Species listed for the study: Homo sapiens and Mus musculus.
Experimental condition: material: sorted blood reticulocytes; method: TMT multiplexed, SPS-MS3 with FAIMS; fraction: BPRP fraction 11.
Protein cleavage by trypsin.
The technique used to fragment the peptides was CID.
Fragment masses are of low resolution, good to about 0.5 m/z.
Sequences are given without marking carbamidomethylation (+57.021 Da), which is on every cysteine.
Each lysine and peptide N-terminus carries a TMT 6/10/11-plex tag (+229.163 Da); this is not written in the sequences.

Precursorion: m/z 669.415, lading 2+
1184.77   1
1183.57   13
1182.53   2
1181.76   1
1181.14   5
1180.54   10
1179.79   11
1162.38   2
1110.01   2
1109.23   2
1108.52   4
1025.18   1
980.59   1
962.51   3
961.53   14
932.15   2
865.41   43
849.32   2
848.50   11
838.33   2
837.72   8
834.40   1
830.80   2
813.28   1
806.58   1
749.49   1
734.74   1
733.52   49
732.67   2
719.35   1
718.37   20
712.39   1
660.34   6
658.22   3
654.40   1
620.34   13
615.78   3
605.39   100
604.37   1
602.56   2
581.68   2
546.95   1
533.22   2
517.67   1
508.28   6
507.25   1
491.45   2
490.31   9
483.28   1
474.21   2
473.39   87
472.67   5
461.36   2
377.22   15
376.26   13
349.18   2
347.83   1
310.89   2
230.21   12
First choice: FLDLFPK
Confidence in the match: 70%
Lower-ranked matches: FLDIFPK, probability 30%
The sequence fits with Ile and with Leu.
Peak assignments (first sequence): 349.18 -> a1 | 376.26 -> y1 | 377.22 -> b1 | 473.39 -> y2 | 474.21 -> y2 M+1 | 490.31 -> b2 | 491.45 -> b2 M+1 | 605.39 -> b3 | 620.34 -> y3 | 660.34 -> p-H2O++ | 718.37 -> b4 | 719.35 -> b4 M+1 | 733.52 -> y4 | 848.50 -> y5 | 849.32 -> y5 M+1 | 865.41 -> b5 | 961.53 -> y6 | 962.51 -> b6